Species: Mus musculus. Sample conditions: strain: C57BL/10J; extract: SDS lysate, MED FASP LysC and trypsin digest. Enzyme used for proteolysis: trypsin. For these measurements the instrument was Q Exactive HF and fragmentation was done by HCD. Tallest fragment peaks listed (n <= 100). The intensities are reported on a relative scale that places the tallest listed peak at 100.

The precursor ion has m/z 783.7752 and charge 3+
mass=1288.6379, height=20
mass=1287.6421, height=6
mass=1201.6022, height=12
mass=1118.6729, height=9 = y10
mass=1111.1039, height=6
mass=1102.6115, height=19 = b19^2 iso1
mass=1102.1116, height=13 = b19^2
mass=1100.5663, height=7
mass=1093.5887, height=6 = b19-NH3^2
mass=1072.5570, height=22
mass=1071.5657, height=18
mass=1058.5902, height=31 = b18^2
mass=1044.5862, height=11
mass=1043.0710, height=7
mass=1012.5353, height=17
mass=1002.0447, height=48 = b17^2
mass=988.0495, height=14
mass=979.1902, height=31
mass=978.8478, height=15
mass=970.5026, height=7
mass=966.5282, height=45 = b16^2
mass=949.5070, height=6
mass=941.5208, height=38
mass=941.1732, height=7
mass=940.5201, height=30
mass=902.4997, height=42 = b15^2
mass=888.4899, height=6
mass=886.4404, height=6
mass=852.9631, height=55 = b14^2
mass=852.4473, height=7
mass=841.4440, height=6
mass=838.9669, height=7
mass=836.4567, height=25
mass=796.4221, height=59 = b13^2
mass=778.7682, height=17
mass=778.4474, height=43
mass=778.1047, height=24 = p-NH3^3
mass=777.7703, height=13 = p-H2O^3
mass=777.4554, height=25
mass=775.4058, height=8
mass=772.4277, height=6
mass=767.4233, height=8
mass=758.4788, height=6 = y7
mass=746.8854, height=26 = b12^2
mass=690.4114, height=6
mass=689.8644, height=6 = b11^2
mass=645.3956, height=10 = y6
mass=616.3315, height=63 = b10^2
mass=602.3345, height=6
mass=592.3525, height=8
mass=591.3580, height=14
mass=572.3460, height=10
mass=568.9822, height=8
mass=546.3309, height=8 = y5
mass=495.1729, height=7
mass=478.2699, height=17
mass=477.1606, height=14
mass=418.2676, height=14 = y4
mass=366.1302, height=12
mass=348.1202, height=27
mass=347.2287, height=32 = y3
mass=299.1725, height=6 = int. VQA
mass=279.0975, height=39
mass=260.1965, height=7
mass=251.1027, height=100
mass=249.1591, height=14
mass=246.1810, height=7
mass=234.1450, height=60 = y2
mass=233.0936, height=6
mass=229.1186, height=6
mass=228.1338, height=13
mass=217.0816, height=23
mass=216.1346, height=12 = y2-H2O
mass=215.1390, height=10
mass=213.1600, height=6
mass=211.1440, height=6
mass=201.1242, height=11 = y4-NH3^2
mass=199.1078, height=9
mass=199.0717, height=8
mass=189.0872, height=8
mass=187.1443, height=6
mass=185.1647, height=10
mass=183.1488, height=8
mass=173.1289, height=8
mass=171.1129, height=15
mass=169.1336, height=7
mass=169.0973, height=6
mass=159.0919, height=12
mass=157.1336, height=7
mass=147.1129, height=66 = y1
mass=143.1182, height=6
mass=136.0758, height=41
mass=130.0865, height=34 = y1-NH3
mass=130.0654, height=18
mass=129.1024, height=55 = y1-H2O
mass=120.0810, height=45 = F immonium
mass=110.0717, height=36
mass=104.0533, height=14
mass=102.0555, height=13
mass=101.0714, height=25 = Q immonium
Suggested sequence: FNRLNRLTTDFNVIVQALSK
P(correct): 99%
Elemental formula: C105H173N31O30
Mass error: +3.1 ppm
Backbone bonds with an ion: 10 of 19
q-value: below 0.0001
Protein match: Lupus La protein homolog (Ssb, P32067)
Species: Mus musculus
Neutral mass: 2348.304 Da
Residues the ladder does not order: F1-D10